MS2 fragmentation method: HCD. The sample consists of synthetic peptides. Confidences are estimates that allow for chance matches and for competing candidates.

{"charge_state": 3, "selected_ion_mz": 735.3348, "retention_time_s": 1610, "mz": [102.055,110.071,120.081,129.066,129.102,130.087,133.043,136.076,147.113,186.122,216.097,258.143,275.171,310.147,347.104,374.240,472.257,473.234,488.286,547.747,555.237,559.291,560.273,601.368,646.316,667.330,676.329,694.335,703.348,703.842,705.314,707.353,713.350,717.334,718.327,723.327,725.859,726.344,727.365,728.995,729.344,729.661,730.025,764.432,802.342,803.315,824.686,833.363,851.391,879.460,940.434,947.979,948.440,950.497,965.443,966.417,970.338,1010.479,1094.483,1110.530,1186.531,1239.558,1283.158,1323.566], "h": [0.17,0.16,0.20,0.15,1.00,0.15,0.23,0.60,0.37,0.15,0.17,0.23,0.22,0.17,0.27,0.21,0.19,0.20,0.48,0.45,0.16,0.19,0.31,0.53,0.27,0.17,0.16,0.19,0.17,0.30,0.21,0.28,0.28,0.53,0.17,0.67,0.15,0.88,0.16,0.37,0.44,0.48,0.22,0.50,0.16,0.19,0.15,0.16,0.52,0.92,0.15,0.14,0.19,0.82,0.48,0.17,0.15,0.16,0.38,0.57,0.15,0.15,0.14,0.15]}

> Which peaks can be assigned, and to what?
147.113 is y_1 | 275.171 is y_2 | 374.240 is y_3 | 488.286 is y_4 | 601.368 is y_5 | 764.432 is y_6 | 879.460 is y_7 | 950.497 is y_8 | 1110.530 is y_9 | 1239.558 is y_10 | 473.234 is b_4 | 560.273 is b_5 | 723.327 is b_6 | 851.391 is b_7 | 965.443 is b_8 | 1094.483 is b_9 | 547.747 is b_9(2+) | 129.102 is y_1-H2O | 130.087 is y_1-NH3 | 258.143 is y_2-NH3 | 705.314 is b_6-H2O | 833.363 is b_7-H2O | 729.344 is precursor-H2O(3+) | 729.661 is precursor-NH3(3+) | 347.104 is int C(cam)AD | 102.055 is Imm-E | 133.043 is Imm-C(cam) | 136.076 is Imm-Y

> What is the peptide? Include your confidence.
1. KTQDSYQNEC(cam)ADYINVQK: 99%

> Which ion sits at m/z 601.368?
The signal at m/z 601.368 is annotated y_5: the last 5 residues (INVQK), charge 1+.

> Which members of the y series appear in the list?
y1, y2, y3, y4, y5, y6, y7, y8, y9 and y10.

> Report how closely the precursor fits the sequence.
The theoretical value, m/z 735.3357, yields a relative error of -1.2 ppm.